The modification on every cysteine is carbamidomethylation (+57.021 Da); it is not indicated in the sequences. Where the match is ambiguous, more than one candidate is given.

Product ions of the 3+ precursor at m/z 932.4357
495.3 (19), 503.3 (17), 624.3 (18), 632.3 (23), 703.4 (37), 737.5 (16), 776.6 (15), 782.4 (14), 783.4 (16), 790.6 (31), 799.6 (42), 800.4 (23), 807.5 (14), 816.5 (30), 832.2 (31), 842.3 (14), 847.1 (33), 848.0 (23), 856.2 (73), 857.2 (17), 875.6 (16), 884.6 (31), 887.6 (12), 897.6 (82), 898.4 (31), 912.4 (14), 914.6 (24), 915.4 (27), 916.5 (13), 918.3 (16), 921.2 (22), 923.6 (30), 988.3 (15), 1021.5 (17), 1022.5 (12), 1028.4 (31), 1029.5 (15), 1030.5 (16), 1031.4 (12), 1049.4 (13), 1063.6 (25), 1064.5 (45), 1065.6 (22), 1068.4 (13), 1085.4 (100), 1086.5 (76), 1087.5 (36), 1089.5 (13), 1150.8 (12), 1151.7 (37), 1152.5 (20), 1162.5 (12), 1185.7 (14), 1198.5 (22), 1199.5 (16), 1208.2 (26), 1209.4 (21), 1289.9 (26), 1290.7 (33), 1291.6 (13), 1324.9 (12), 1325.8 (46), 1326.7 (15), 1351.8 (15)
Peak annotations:
m/z 495.3: y4
m/z 624.3: y5
m/z 737.5: y6
m/z 897.6: y7
m/z 1028.4: y8
m/z 1085.4: y9
m/z 1198.5: y10
m/z 799.6: b14(2+)
m/z 856.2: b15(2+)
m/z 884.6: b16(2+)
m/z 1208.2: b21(2+)
m/z 1289.9: b22(2+)
m/z 1068.4: y9-NH3
m/z 847.1: b15-H2O(2+)
m/z 875.6: b16-H2O(2+)
m/z 1029.5: y8 13C
m/z 1199.5: y10 13C
Proposed peptides: {"IKENPDESSYTYGLLGMCLENYAK": "99%"}
PTMs: only the fixed ones | Elemental formula: C122H187N29O42S2 | Calculated mass: 2794.2830 Da | Precursor error: +0.8 ppm | Explained intensity: 36% | Residues the ladder does not order: I1-L14, A23-K24

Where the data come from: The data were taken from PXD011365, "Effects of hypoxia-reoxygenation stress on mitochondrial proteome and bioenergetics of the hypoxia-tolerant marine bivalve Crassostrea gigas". Species of origin: Magallana gigas. Digestion enzyme: trypsin. Fragments were measured at unit resolution, so match them within 0.5 m/z.